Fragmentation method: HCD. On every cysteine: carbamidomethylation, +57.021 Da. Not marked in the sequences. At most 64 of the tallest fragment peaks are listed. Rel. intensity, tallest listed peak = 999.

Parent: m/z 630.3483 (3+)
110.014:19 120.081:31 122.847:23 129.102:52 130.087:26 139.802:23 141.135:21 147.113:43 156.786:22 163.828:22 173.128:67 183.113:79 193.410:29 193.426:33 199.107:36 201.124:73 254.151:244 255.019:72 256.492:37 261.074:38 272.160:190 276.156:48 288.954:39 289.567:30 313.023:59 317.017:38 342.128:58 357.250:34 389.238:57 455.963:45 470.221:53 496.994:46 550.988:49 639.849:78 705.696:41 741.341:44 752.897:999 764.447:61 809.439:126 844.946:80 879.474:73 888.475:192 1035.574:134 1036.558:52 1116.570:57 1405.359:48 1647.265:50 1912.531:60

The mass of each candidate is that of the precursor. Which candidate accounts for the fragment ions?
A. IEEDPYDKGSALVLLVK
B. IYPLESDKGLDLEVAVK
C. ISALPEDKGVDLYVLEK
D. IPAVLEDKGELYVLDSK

Best fit: C
b and y ions matched to peaks: 2 for A, 2 for B, 12 for C and 2 for D.

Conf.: confident, 99%
Assignments: 129.102 y1-H2O | 130.087 y1-NH3 | 147.113 y1 | 173.128 a2 | 183.113 b2-H2O | 201.124 b2 | 254.151 b3-H2O | 272.160 b3 | 276.156 y2 | 342.128 int. PED | 389.238 y3 | 470.221 int. PEDK | 639.849 y11^2 | 752.897 y13^2 | 764.447 y6 | 809.439 y14^2 | 879.474 y7 | 888.475 y16^2 | 1035.574 y9